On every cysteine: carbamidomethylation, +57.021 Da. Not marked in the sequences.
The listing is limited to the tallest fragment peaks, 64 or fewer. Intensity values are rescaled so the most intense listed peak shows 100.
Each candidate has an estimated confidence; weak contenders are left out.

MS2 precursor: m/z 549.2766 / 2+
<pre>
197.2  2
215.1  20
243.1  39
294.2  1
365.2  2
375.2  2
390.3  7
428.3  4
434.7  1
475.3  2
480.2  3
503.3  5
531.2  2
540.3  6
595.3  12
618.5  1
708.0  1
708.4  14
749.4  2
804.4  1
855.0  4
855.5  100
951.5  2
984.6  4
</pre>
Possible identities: {"LEFLDDAFK": "secure"}
Modifications: none
Calculated mass: 1096.5441 Da
Intensity explained: 94%
Protein match: Succinate dehydrogenase [ubiquinone] iron-sulfur subunit, mitochondrial (AB1Y20_019508, A0AB34JW22)
Organism: Prymnesium parvum
What each peak is: {"y7": 855.5, "b2": 243.1, "a2": 215.1, "y6": 708.4, "y5": 595.3, "b3": 390.3, "parent-H2O++": 540.3, "b4": 503.3, "y8": 984.6, "y7++": 428.3, "y4": 480.2, "a4": 475.3, "b8": 951.5, "y3": 365.2, "y2": 294.2, "b7": 804.4}

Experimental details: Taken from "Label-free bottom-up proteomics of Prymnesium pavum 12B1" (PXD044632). Derived from Prymnesium parvum. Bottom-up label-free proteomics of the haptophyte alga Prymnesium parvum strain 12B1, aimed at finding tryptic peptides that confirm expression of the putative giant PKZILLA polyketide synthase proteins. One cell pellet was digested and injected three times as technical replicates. Sample conditions: strain: 12B1; material: lyophilized cell pellet; extract: tryptic peptides (urea/SDS lysate). The digest was prepared with trypsin. The peptide ions were fragmented by CID; the mass spectrometer was Orbitrap Fusion. Fragment m/z values are accurate only to about 0.5.